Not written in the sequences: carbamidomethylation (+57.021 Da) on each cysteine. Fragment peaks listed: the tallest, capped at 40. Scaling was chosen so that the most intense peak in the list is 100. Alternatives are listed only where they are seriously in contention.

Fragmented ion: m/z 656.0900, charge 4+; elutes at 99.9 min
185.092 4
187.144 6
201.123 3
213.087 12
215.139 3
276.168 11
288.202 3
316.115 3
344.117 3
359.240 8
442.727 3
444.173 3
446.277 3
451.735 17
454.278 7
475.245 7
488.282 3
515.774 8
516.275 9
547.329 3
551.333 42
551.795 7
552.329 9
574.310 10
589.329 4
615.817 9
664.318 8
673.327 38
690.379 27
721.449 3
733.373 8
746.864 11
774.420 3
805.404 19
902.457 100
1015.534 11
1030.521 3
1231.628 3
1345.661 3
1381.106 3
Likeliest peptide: HSLHVSLQQAEDFILPDTTEALR with an M+1 precursor (fairly confident, 90%)
Modifications: none | Calculated monoisotopic mass: 2619.3293 Da | From protein: Rab GTPase-binding effector protein 1 (RABEP1, Q15276) | Protein positions: 656-678 | Measured neutral mass: 2620.331 Da (M+1 peak)
Peak annotations:
| m/z | ion |
|---|---|
| 902.457 | y8 |
| 673.327 | b12(2+) |
| 690.379 | y6 |
| 805.404 | y7 |
| 451.735 | y8(2+) |
| 213.087 | PD internal |
| 746.864 | b13(2+) |
| 1015.534 | y9 |
| 574.310 | b5 |
| 516.275 | b9(2+) M+1 |
| 615.817 | b11(2+) |
| 515.774 | b9(2+) |
| 359.240 | y3 |
| 664.318 | b12-18(2+) |
| 475.245 | b4 |
| 185.092 | PD-28 internal |
| 589.329 | y5 |
| 488.282 | y4 |
| 444.173 | QAED internal |
| 774.420 | b7 |
| 288.202 | y2 |
| 442.727 | y8-18(2+) |
| 201.123 | SL internal |
| 316.115 | AED internal |

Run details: Material from Homo sapiens was analysed. Recorded for this sample: material: cultured cells; fraction: HILIC fraction 14. enzyme=trypsin. Fragmentation method: HCD.